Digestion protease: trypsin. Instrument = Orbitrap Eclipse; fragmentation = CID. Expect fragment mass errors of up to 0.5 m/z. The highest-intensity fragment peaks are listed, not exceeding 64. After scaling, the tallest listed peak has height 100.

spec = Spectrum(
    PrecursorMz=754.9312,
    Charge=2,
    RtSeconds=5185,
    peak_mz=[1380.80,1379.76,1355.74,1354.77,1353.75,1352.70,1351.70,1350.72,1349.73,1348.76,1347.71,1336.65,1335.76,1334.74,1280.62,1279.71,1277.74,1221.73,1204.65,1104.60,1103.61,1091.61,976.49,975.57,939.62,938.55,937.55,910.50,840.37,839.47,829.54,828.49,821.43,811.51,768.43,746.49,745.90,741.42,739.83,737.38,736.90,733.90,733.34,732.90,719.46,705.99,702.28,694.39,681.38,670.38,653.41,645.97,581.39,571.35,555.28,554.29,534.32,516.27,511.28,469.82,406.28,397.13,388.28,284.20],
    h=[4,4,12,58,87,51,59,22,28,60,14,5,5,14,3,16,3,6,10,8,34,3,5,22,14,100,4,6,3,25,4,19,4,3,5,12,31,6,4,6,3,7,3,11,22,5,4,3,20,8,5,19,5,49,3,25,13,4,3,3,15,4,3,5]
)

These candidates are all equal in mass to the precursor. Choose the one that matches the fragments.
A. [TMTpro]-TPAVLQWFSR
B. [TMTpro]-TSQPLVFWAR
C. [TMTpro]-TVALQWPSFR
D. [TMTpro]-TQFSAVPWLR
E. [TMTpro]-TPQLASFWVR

Candidate D: [TMTpro]-TQFSAVPWLR. b and y ions matched: 3 for A, 3 for B, 3 for C, 14 for D and 4 for E.

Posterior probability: 99%
Ion assignments:
| m/z | ion |
|---|---|
| 406.28 | b1 |
| 516.27 | b2-18 |
| 534.32 | b2 |
| 554.29 | y4-17 |
| 555.28 | y4-17 iso1 |
| 571.35 | y4 |
| 670.38 | y5 |
| 681.38 | b3 |
| 741.42 | y6 |
| 745.90 | precursor-18^2 |
| 768.43 | b4 |
| 821.43 | b5-18 |
| 828.49 | y7 |
| 829.54 | y7 iso1 |
| 839.47 | b5 |
| 840.37 | b5 iso1 |
| 910.50 | a6 |
| 938.55 | b6 |
| 939.62 | b6 iso1 |
| 975.57 | y8 |
| 976.49 | y8 iso1 |
| 1103.61 | y9 |
| 1104.60 | y9 iso1 |
| 1204.65 | b8-17 |
| 1221.73 | b8 |
| 1334.74 | b9 |
| 1335.76 | b9 iso1 |